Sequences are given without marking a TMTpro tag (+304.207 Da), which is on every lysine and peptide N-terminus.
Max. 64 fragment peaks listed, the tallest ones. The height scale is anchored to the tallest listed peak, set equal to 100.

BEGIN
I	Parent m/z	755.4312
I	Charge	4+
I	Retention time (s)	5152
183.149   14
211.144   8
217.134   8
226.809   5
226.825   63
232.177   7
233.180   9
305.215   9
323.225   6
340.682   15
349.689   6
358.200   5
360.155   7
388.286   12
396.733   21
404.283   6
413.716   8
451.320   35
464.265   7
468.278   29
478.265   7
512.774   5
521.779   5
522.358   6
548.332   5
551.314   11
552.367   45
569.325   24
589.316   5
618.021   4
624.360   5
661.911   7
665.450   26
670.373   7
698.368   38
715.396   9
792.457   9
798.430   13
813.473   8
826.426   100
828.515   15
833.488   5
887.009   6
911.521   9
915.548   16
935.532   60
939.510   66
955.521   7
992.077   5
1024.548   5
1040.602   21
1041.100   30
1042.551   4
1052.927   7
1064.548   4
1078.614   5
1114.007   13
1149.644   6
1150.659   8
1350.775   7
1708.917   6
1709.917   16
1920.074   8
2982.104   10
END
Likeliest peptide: YTEQLPLPFDKYSYLTK
Est. probability: 0.99
Precursor error: +0.7 ppm | Cleavages seen: 15 of 16 | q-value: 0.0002 | Protein match: D-alanyl-D-alanine carboxypeptidase (Bd3459, Q6MHT0) | Location: 421-437 | Organism: Bdellovibrio bacteriovorus | Order taken from the database: D10-K11
Fragment matches:
m/z 183.149: int(LP-CO)
m/z 211.144: int(LP)
m/z 305.215: intact tag
m/z 360.155: int(PFD)
m/z 451.320: y1
m/z 468.278: b1
m/z 548.332: int(DK)
m/z 551.314: b2-H2O
m/z 552.367: y2
m/z 569.325: b2
m/z 665.450: y3
m/z 670.373: a3
m/z 698.368: b3
m/z 792.457: int(PFDK)
m/z 798.430: a4
m/z 813.473: y8^2+
m/z 826.426: b4
m/z 828.515: y4
m/z 887.009: y9^2+
m/z 911.521: a5
m/z 915.548: y5
m/z 935.532: y10^2+
m/z 939.510: b5
m/z 955.521: int(PFDKY)
m/z 992.077: y11^2+
m/z 1040.602: y12^2+
m/z 1041.100: y12^2+ iso1
m/z 1042.551: int(PFDKYS)
m/z 1078.614: y6
m/z 1149.644: b7

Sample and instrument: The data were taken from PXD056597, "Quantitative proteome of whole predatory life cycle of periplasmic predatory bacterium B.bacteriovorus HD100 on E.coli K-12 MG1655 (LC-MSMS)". This one is from Bdellovibrio bacteriovorus HD100. Sample details: strain: HD100 and K-12 MG1655; material: cell pellet; genotype: wild type; medium: Ca/HEPES buffer. Digestion: trypsin. The experiment used Orbitrap Fusion Lumos as its mass spectrometer.